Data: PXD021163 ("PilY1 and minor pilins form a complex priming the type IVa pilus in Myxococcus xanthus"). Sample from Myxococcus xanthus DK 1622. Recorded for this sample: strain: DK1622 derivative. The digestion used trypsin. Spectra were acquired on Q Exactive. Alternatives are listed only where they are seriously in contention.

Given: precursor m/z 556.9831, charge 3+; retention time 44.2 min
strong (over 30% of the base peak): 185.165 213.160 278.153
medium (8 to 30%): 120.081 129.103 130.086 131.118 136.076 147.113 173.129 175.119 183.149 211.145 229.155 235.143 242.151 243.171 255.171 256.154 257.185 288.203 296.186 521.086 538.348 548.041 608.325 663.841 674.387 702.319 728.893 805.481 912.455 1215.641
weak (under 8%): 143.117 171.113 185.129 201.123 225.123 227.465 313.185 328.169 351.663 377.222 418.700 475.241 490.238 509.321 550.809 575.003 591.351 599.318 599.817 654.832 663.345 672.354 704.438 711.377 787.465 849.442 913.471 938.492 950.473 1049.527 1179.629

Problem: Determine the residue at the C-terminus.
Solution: The residue is lysine (K).

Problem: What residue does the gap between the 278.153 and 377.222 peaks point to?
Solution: The gap amounts to 99.069; the matching residue is valine (V) at residue mass 99.068.

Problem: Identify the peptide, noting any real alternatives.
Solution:
* IVLQDGTHTITLVMK, 99%

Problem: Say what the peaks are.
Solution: y1-H2O (129.103), y1-NH3 (130.086), y1 (147.113), a2 (185.165), b2 (213.160), internal-LQ (242.151), y2 (278.153), y3 (377.222), y10^2 (550.809), y5 (591.351), y11-H2O^2 (599.318), y11-NH3^2 (599.817), y11^2 (608.325), y12-H2O^2 (663.345), y12-NH3^2 (663.841), y12^2 (672.354), y6 (704.438), y13^2 (728.893), y7 (805.481), b11 (1179.629), y11 (1215.641)